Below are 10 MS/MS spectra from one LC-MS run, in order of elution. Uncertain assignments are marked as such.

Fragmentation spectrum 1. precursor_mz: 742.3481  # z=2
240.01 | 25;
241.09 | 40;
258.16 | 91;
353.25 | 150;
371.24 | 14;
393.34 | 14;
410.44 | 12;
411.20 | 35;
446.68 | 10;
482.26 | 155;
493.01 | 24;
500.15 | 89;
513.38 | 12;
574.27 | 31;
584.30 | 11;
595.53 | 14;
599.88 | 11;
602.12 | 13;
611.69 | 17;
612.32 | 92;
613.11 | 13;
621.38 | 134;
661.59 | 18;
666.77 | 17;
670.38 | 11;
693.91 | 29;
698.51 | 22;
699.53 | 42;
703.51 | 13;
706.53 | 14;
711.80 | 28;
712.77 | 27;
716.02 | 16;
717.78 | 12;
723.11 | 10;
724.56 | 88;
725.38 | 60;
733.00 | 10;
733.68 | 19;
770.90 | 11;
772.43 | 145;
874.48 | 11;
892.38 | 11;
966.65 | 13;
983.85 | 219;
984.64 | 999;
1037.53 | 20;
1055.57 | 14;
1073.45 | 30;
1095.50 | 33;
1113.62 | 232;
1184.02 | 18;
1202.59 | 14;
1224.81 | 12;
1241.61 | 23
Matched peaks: 411.20: y3 | 574.27: y4 | 772.43: y6 | 984.64: y8 | 493.01: y8++ | 1113.62: y9 | 1241.61: y10 | 621.38: y10++ | 500.15: b4 | 1073.45: b9 | 1095.50: y9-H2O | 612.32: y10-H2O++ | 353.25: b3-H2O | 482.26: b4-H2O
Candidate: EIQEPDPTYEEK(+6) (0.99)
Cleavages seen: 6 of 11
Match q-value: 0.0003
Organism: Mus musculus
Precursor neutral mass: 1482.682 Da
Stretches of unproven order: E1-I2, P5-D6, P7-T8, E10-K12

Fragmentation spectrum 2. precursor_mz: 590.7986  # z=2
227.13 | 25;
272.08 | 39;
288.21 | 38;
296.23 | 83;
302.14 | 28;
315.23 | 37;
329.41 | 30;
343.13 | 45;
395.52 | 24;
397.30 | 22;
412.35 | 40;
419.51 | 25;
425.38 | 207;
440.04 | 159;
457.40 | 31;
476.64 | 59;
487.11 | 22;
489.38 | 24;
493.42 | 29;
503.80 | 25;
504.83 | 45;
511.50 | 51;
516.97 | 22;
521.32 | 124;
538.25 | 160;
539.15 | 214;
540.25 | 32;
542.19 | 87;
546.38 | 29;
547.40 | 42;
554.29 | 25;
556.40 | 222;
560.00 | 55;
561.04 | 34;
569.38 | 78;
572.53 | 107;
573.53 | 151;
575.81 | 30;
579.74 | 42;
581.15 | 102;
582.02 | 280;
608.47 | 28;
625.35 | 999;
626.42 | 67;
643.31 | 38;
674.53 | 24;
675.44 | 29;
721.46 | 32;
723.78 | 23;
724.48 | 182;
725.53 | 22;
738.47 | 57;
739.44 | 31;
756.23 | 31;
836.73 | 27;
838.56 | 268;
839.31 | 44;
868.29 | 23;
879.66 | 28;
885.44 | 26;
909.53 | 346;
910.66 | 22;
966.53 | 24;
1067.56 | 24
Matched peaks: 296.23: y2 | 425.38: y3 | 625.35: y5 | 724.48: y6 | 838.56: y7 | 909.53: y8 | 272.08: b3 | 343.13: b4 | 457.40: b5 | 556.40: b6 | 643.31: b7 | 885.44: b9 | 521.32: y4-NH3 | 440.04: b5-NH3 | 539.15: b6-NH3 | 738.47: b8-H2O | 315.23: a4 | 538.25: y4 or b6-H2O | 582.02: precursor-H2O++ | 540.25: b6-NH3 13C | 725.53: y6 13C | 910.66: y8 13C
Candidate: DGVANVSIEDR(+6) (0.99)
Cleavages seen: 7 of 10
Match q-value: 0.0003
Organism: Mus musculus
Precursor neutral mass: 1179.583 Da
Stretches of unproven order: D1-V3, D10-R11

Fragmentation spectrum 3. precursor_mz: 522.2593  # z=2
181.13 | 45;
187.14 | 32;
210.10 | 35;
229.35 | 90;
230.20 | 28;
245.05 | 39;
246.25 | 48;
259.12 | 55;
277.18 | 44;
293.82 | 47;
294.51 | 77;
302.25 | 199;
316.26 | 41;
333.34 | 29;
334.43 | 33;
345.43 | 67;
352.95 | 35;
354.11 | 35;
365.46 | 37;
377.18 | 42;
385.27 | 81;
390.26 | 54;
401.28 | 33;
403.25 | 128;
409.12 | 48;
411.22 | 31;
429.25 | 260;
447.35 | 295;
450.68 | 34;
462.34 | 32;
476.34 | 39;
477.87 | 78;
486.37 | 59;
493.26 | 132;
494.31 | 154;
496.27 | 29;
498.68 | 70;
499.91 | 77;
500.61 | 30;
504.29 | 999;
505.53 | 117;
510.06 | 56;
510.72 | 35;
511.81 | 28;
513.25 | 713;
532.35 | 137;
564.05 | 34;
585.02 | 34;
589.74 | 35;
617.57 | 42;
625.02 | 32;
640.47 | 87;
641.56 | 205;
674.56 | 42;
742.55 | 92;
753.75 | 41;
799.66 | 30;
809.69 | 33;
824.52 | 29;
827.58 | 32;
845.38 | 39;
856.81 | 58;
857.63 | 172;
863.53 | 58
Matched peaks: 365.46: y3 | 494.31: y4 | 641.56: y5 | 742.55: y6 | 857.63: y7 | 429.25: y7++ | 187.14: b2 | 302.25: b3 | 403.25: b4 | 863.53: b8 | 385.27: b4-H2O | 532.35: b5-H2O | 513.25: precursor-H2O++
Candidate: ADDTFEALR(+6) (0.99)
Cleavages seen: 6 of 8
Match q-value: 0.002
Organism: Mus musculus
Precursor neutral mass: 1042.504 Da
Stretches of unproven order: A1-D2, A7-L8

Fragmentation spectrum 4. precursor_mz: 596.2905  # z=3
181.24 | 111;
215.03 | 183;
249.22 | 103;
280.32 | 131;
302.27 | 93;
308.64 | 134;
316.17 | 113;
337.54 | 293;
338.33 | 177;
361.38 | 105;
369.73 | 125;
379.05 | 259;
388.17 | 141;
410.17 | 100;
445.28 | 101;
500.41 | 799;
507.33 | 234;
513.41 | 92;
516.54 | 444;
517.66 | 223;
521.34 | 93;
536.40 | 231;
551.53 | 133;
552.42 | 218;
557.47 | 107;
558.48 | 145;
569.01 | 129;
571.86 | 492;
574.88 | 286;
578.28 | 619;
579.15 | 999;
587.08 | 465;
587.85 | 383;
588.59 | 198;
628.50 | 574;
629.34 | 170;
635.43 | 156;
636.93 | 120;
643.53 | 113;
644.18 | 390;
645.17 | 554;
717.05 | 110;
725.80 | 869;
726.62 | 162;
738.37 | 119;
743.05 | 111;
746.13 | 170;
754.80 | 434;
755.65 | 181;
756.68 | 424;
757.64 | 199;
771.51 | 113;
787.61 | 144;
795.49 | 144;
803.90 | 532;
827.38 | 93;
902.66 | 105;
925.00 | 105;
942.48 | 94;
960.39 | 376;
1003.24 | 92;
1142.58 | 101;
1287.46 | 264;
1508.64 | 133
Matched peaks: 181.24: y1 | 280.32: y2 | 337.54: y3 | 500.41: y4 | 628.50: y5 | 756.68: y6 | 379.05: y6++ | 827.38: y7 | 1142.58: y10 | 571.86: y10++ | 215.03: b2 | 960.39: b9 | 644.18: b12++ | 725.80: b13++ | 754.80: b14++ | 803.90: b15++ | 942.48: b9-H2O | 507.33: b10-H2O++ | 635.43: b12-H2O++ | 717.05: b13-H2O++ | 516.54: b10++ or b5 | 629.34: y5 13C | 757.64: y6 13C
Candidate: VDATEESDLAQQYGVR(+6) (0.99)
Cleavages seen: 9 of 15
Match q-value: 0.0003
Organism: Mus musculus
Precursor neutral mass: 1785.850 Da
Stretches of unproven order: V1-D2, A3-E6, S7-L9

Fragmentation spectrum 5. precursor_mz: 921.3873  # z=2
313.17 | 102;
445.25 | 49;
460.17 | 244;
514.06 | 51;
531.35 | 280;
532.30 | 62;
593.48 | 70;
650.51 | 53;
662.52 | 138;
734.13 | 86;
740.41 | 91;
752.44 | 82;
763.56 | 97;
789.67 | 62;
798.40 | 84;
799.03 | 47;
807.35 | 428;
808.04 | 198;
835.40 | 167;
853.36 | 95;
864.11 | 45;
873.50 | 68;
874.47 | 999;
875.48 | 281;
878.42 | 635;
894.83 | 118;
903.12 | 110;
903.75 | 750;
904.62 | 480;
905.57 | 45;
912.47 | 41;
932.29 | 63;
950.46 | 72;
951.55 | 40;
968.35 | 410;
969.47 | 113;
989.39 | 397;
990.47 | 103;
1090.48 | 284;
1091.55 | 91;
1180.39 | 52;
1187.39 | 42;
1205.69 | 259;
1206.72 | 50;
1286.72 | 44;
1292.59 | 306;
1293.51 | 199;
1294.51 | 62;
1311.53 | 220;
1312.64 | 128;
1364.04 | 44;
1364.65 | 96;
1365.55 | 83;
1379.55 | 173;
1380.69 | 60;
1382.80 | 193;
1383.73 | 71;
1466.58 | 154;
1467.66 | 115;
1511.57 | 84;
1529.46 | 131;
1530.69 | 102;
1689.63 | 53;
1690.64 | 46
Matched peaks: 313.17: y2 | 460.17: y3 | 531.35: y4 | 662.52: y5 | 874.47: y7 | 989.39: y8 | 1090.48: y9 | 1205.69: y10 | 1292.59: y11 | 1379.55: y12 | 1466.58: y13 | 807.35: y14++ | 752.44: b7 | 853.36: b8 | 968.35: b9 | 1180.39: b11 | 1311.53: b12 | 1382.80: b13 | 1529.46: b14 | 1689.63: b15 | 1187.39: y10-H2O | 798.40: y14-H2O++ | 445.25: b4-H2O | 835.40: b8-H2O | 950.46: b9-H2O | 1364.65: b13-H2O | 1511.57: b14-H2O | 734.13: y13++ or b7-H2O | 912.47: precursor-H2O++ | 875.48: y7 13C | 951.55: b9-H2O 13C | 969.47: b9 13C | 990.47: y8 13C | 1091.55: y9 13C | 1206.72: y10 13C | 1312.64: b12 13C | 1365.55: b13-H2O 13C | 1380.69: y12 13C | 1383.73: b13 13C | 1467.66: y13 13C | 1690.64: b15 13C
Candidate: EVFSSSDTDPDMAFC(cam)K(+6) (0.99)
Cleavages seen: 13 of 15
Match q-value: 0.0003
Organism: Mus musculus
Precursor neutral mass: 1840.760 Da
Stretches of unproven order: E1-V2, P10-D11

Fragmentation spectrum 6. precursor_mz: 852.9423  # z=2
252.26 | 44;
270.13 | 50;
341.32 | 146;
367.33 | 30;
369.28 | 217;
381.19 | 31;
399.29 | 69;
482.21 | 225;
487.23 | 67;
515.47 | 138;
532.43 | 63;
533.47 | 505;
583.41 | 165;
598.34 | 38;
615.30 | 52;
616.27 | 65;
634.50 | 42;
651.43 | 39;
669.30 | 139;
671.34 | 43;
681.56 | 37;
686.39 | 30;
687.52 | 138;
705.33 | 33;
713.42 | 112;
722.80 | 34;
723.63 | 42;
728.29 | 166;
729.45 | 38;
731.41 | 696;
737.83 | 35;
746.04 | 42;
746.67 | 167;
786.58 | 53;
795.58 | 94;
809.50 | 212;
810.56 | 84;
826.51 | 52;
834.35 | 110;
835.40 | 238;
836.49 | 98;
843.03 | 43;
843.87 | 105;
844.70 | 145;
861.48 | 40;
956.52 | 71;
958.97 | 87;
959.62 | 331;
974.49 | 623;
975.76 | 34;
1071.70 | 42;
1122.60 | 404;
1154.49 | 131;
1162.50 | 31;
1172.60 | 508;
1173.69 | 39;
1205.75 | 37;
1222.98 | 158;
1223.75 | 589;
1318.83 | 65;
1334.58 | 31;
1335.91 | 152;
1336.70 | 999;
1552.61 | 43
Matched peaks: 533.47: y5 | 634.50: y6 | 731.41: y7 | 959.62: y9 | 1122.60: y10 | 1223.75: y11 | 1336.70: y12 | 669.30: y12++ | 795.58: y15++ | 270.13: b3 | 369.28: b4 | 482.21: b5 | 583.41: b6 | 746.67: b7 | 861.48: b8 | 974.49: b9 | 1071.70: b10 | 1172.60: b11 | 515.47: y5-H2O | 713.42: y7-H2O | 826.51: y8-H2O | 1205.75: y11-H2O | 1318.83: y12-H2O | 252.26: b3-H2O | 728.29: b7-H2O | 956.52: b9-H2O | 1154.49: b11-H2O | 341.32: a4 | 843.87: precursor-H2O++ | 729.45: b7-H2O 13C | 1173.69: b11 13C
Candidate: DPGVITYDLPTPPGEK(+6) (0.99)
Cleavages seen: 10 of 15
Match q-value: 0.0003
Organism: Mus musculus
Precursor neutral mass: 1703.870 Da
Stretches of unproven order: P2-G3, P12-K16

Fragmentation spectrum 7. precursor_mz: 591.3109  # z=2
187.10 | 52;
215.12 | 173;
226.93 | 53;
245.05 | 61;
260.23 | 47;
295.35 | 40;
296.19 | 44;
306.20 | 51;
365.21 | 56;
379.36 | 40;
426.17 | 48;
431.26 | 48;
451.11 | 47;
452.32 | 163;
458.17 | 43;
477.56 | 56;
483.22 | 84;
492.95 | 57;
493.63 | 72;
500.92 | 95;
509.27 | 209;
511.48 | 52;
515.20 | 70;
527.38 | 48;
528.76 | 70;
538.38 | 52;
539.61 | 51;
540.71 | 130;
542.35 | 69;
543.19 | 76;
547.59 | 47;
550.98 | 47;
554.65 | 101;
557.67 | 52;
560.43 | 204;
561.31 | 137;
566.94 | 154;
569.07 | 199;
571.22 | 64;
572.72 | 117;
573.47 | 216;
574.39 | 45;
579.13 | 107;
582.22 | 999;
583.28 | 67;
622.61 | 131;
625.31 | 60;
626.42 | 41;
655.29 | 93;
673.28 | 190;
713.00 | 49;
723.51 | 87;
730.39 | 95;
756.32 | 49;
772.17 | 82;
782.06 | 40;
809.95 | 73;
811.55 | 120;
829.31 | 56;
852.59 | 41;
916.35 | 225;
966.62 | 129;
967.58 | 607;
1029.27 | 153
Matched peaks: 452.32: y3 | 509.27: y4 | 622.61: y5 | 723.51: y6 | 852.59: y7 | 967.58: y8 | 215.12: b2 | 673.28: b6 | 730.39: b7 | 916.35: b8 | 542.35: b5-H2O | 655.29: b6-H2O | 187.10: a2 | 431.26: a4 | 582.22: precursor-H2O++
Candidate: DVDETIGWIK(+6) (0.99)
Cleavages seen: 7 of 9
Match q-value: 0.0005
Organism: Mus musculus
Precursor neutral mass: 1180.607 Da
Stretches of unproven order: D1-V2, I9-K10

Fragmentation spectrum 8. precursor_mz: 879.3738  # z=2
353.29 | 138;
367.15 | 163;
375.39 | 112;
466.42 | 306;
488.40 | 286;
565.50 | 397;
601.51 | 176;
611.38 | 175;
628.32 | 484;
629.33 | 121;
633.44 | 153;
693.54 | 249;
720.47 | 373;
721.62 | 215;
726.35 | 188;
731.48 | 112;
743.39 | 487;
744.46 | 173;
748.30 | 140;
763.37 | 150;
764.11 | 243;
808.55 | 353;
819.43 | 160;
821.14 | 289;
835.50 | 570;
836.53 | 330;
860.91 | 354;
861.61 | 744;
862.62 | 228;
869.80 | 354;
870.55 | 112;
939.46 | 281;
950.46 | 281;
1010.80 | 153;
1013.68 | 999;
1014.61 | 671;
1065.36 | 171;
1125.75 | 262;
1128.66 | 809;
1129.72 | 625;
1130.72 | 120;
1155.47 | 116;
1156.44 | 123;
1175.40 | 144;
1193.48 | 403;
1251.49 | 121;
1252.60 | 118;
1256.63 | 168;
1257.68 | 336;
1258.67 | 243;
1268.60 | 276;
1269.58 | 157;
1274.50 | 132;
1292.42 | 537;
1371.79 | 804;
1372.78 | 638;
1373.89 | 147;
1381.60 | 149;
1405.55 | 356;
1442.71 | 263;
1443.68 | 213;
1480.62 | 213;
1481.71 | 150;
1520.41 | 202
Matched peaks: 353.29: y3 | 466.42: y4 | 565.50: y5 | 693.54: y7 | 808.55: y8 | 939.46: y9 | 1010.80: y10 | 1125.75: y11 | 1256.63: y12 | 1442.71: y14 | 633.44: b6 | 748.30: b7 | 819.43: b8 | 950.46: b9 | 1065.36: b10 | 1193.48: b12 | 1292.42: b13 | 1405.55: b14 | 1175.40: b12-H2O | 1274.50: b13-H2O | 870.55: precursor-H2O++ | 1443.68: y14 13C
Candidate: DAEDAMDAMDGAVLDGR(+6) (0.99)
Cleavages seen: 10 of 16
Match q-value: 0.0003
Organism: Mus musculus
Precursor neutral mass: 1756.733 Da
Stretches of unproven order: D1-E3, D4-A5, G11-A12, D15-R17

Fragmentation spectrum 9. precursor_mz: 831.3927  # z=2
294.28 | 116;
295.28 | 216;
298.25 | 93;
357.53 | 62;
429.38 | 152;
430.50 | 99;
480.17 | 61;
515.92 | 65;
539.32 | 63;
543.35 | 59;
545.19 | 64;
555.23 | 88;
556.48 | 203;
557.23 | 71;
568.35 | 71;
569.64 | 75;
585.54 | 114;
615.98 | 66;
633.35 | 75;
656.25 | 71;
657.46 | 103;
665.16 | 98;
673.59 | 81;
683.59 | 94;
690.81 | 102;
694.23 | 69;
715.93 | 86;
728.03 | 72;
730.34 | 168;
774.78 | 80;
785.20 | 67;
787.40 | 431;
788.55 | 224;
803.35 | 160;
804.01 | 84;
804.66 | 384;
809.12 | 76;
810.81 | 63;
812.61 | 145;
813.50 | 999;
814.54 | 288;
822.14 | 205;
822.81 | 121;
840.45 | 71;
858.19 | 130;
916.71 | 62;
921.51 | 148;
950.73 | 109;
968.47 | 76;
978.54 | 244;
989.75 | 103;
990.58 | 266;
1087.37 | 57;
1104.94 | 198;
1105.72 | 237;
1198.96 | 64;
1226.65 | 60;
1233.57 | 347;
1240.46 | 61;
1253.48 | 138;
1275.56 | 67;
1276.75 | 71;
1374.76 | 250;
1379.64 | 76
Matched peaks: 294.28: y2 | 556.48: y4 | 657.46: y5 | 804.66: y6 | 990.58: y8 | 1105.72: y9 | 1233.57: y10 | 730.34: y12++ | 429.38: b4 | 557.23: b5 | 1253.48: b11 | 787.40: y6-NH3 | 665.16: y11-H2O++ | 298.25: b3-H2O | 840.45: b8-H2O | 822.81: precursor-H2O++ | 788.55: y6-NH3 13C
Candidate: DSLLQDGEFTM(ox)DLR(+6) (0.99)
Cleavages seen: 9 of 13
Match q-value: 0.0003
Organism: Mus musculus
Precursor neutral mass: 1660.771 Da
Stretches of unproven order: D1-S2, G7-E8, L13-R14

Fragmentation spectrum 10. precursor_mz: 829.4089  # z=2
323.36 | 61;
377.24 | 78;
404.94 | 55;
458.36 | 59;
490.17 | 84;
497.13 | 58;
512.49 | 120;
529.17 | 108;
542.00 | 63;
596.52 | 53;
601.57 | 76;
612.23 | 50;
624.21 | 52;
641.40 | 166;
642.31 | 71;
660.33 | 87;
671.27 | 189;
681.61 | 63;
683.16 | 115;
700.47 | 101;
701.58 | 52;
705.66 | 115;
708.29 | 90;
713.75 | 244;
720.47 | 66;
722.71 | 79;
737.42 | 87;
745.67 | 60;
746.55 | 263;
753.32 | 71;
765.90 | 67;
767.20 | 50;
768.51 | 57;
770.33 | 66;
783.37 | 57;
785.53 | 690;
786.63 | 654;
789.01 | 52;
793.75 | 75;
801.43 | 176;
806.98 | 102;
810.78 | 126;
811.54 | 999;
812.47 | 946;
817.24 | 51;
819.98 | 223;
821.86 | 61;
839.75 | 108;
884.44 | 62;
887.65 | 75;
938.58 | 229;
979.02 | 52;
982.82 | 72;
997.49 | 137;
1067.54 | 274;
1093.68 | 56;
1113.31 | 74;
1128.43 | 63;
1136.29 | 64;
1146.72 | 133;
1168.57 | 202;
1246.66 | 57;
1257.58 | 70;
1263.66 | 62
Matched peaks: 512.49: y4 | 839.75: y7 | 938.58: y8 | 1067.54: y9 | 1168.57: y10 | 641.40: y11++ | 377.24: b3 | 490.17: b4 | 720.47: b6 | 1146.72: b10 | 1263.66: y11-H2O | 683.16: y12-H2O++ | 801.43: b7-H2O
Candidate: C(cam)DTLTEVDLVDLMK(+6) (0.80)
Precursor neutral mass: 1656.803 Da

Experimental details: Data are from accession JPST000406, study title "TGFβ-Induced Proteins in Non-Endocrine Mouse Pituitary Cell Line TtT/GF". organism=Mus musculus. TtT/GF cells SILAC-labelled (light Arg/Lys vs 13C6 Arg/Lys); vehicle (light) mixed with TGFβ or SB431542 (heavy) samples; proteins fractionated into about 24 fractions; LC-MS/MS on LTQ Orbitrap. Experimental condition: strain: TtT/GF; material: cultured cells; silac mix: vehicle (light) and SB431542 TGFβ receptor I inhibitor (heavy); fraction: fraction 1. Peptides were produced with trypsin as the protease. Instrument used: LTQ Orbitrap. The fragment scans are low resolution (about ±0.5 m/z).